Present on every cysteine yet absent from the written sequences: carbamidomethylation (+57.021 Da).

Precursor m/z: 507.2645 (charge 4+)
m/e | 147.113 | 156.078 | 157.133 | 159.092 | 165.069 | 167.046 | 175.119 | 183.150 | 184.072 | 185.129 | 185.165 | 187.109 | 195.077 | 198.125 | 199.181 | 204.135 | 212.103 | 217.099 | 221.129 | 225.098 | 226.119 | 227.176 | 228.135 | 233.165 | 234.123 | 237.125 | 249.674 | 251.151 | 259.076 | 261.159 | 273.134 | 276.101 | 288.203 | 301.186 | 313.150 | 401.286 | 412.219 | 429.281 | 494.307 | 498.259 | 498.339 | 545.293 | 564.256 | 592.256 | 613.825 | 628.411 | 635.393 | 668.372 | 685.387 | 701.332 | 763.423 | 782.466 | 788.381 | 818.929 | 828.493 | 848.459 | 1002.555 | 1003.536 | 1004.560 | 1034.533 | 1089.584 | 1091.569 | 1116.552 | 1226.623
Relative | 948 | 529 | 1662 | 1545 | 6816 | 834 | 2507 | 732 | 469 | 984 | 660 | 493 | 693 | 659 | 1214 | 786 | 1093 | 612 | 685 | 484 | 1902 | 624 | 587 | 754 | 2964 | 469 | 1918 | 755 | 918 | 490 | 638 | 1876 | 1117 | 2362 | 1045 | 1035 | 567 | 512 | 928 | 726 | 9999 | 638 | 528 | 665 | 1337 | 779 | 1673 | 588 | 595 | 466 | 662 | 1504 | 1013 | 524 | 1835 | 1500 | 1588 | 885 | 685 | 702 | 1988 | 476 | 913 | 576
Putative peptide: M[+15.9949]QPQSVLHSGYFHPLLR
Est. probability: 99%
Modified residues: oxidation on M1 | Chemical formula: C92H140N26O24S | Bonds covered: 11 of 16 | Source protein: Delta-aminolevulinic acid dehydratase (ALAD, P13716) | Position in protein: 1-17 | Organism: Homo sapiens | Stretches of unproven order: M1-Q2, P3-Q4, S5-L7, G10-Y11
Explained peaks:
175.119,y1
212.103,b2-CH4SO
249.674,y4²⁺
259.076,b2-NH3
276.101,b2
288.203,y2
313.150,internal PQS
401.286,y3
412.219,internal PQSV
498.339,y4
545.293,y9²⁺
613.825,y10²⁺
635.393,y5
763.423,y13²⁺
782.466,y6
818.929,y14-NH3²⁺
1002.555,y8
1089.584,y9

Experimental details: Sample species: Homo sapiens. Conditions of this sample: material: wound fluid; clinical group: fingertip amputation wound; treatment: silicone finger cap. The proteins underwent trypsin digestion. Instrument = Q Exactive HF.